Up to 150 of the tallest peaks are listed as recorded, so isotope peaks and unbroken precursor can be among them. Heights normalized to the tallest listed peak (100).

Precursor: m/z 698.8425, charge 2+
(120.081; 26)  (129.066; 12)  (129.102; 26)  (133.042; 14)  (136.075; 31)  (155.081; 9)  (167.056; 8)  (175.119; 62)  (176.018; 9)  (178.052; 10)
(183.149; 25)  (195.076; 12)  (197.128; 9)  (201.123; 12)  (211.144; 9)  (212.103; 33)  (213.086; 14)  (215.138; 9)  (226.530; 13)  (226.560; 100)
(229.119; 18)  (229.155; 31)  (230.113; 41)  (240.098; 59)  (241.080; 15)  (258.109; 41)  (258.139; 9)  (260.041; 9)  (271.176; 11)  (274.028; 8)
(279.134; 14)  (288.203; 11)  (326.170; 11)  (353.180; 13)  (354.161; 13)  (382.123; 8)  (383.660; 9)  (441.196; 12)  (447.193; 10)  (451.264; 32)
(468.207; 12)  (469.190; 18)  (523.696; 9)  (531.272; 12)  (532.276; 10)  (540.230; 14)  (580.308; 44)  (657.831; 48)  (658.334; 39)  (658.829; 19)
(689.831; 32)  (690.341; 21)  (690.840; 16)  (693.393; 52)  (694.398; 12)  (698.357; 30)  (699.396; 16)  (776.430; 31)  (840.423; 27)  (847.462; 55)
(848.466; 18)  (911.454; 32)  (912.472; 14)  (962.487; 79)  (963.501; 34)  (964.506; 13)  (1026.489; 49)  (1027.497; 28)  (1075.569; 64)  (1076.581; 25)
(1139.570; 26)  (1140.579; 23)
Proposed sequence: QEIDAM[Oxidation]IEYIR - secure
Calculated mass: 1395.6704 Da
Precursor error: +0.0 ppm
Intensity explained: 60%
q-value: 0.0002
Protein's organism: Fervidobacterium changbaicum
Precursor neutral mass: 1395.670 Da
Order not shown by the fragments: Q1-E2
Peaks accounted for: 136.075 [imm(Y)]; 175.119 [y1]; 201.123 [int ID-CO]; 229.119 [int ID]; 230.113 [a2]; 240.098 [b2-H2O]; 241.080 [b2-NH3]; 258.109 [b2]; 271.176 [y2-NH3]; 288.203 [y2]; 353.180 [b3-H2O]; 354.161 [b3-NH3]; 447.193 [int IDAM[Oxidation]]; 451.264 [y3]; 468.207 [b4-H2O]; 469.190 [b4-NH3]; 540.230 [b5-NH3]; 580.308 [y4]; 689.831 [precursor-H2O 2+]; 690.341 [precursor-NH3 2+]; 690.840 [precursor-NH3 2+ 13C]; 693.393 [y5]; 694.398 [y5 13C]; 776.430 [y6-CH4SO]; 840.423 [y6]; 847.462 [y7-CH4SO]; 848.466 [y7-CH4SO 13C]; 911.454 [y7]; 962.487 [y8-CH4SO]; 1026.489 [y8]; 1027.497 [y8 13C]; 1075.569 [y9-CH4SO]; 1076.581 [y9-CH4SO 13C]; 1139.570 [y9]; 1140.579 [y9 13C]

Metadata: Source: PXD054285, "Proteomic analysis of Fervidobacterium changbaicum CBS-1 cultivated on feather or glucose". Source organism: Fervidobacterium changbaicum. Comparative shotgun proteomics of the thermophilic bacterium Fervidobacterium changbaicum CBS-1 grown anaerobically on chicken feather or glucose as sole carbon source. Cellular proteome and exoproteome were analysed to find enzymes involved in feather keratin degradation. The sample: strain: CBS-1; genome: CP026721. For digestion, trypsin was used. Instrument: Orbitrap Exploris 480.